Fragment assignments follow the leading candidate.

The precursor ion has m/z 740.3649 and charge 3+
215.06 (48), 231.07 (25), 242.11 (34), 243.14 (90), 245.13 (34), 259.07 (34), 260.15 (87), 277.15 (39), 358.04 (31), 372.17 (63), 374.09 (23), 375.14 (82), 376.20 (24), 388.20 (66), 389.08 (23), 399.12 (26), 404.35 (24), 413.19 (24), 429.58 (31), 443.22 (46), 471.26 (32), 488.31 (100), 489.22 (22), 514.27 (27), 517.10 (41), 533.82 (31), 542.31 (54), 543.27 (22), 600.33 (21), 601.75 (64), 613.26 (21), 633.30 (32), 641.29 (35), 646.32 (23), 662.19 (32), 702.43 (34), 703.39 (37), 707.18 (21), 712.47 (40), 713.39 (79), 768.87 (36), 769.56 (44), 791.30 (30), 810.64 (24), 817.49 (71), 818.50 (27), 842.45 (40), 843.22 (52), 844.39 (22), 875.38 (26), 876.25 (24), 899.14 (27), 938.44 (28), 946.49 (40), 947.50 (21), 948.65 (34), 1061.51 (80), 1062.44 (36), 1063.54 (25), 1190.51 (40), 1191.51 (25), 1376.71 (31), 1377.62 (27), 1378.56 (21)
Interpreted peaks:
- y2 +LK, 260.15
- y3 +D, 375.14
- y4 +L, 488.31
- y6 +TI, 702.43
- y7 +D, 817.49
- y8 +E, 946.49
- y9 +D, 1061.51
- y10 +E, 1190.51
- y12 +GE, 1376.71
- y16++, 875.38
- b2 +LE, 243.14
- b3 +E, 372.17
- b4 +V, 471.26
- b5 +A, 542.31
- b6 +V, 641.29
- a2, 215.06
- a5, 514.27
- a6, 613.26
- y3 iso1, 376.20
- y4 iso1, 489.22
- b5 iso1, 543.27
- y7 iso1, 818.50
- y8 iso1, 947.50
- y9 iso1, 1062.44
- y10 iso1, 1191.51
- y12 iso1, 1377.62
Best match: LEEVAVTTGEEDEDTILDLK (99%)
Modified residues: none
Molecular formula: C94H155N21O40
Precursor error: -0.5 ppm
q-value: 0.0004
Residues whose order the peaks leave open: L1-E2, G9-E10, T15-I16, L19-K20

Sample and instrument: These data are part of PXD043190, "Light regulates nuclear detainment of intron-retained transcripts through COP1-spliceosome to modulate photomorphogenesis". The material is from Arabidopsis thaliana. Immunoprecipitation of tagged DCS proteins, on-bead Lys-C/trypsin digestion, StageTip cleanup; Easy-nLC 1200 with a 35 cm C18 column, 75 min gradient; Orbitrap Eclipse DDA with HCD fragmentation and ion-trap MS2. Recorded for this sample: genotype: DCS6 overexpression (YFP tag); treatment: immunoprecipitation bait DCS6 (YFP tag). Digestion was done with trypsin. Peptide fragmentation: HCD. Fragment tolerance: 0.5 m/z.